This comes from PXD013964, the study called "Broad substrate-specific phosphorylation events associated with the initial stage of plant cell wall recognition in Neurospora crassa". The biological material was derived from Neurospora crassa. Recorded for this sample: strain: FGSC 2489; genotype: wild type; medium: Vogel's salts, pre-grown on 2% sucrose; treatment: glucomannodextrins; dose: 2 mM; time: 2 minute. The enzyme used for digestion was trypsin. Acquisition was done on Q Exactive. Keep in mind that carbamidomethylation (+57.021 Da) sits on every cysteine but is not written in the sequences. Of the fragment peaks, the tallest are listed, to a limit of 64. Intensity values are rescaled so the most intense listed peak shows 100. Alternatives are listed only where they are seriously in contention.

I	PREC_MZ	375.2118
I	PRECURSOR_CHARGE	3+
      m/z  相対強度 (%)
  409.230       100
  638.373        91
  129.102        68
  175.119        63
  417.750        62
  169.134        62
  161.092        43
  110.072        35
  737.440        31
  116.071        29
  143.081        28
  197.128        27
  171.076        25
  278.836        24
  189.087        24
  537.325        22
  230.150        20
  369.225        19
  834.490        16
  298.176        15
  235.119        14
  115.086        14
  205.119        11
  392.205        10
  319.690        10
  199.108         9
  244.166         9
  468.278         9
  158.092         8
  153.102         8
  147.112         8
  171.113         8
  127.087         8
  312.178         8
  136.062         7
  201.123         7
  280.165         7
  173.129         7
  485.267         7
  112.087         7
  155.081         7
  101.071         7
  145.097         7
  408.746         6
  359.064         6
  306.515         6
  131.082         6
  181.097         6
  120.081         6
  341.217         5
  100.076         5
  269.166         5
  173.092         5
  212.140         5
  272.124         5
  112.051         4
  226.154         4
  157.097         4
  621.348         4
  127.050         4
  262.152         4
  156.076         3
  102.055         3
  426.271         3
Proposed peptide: TSTPVTKPHR - confident, 99%
Calculated mass: 1122.6146 Da | Share of listed intensity explained: 76% | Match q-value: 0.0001 | Protein: Mannosyltransferase (NCU00193, Q7RX94) | Residues: 26-35 | Protein's organism: Neurospora crassa | Measured neutral mass: 1122.614 Da | Order not fixed by the main ion series: T1-S2
Fragment ions:
  175.12 y1
  312.18 y2
  409.23 y3
  205.12 y3++
  537.33 y4
  269.17 y4++
  638.37 y5
  319.69 y5++
  737.44 y6
  369.23 y6++
  834.49 y7
  417.75 y7++
  278.84 y7+++
  468.28 y8++
  189.09 b2
  158.09 y1-NH3
  392.21 y3-NH3
  621.35 y5-NH3
  408.75 y7-H2O++
  171.08 b2-H2O
  272.12 b3-H2O
  161.09 a2
  169.13 PV-CO internal
  171.11 TP-CO internal
  173.13 VT-CO internal
  181.10 TP-H2O internal
  197.13 PV internal
  199.11 TP internal
  201.12 VT internal
  212.14 TK-H2O internal
  226.15 KP internal
  230.15 TK internal
  235.12 PH internal
  280.17 TPV-H2O internal
  298.18 TPV internal
  426.27 PVTK internal
  110.07 imm(H)
  112.09 imm(R-NH3)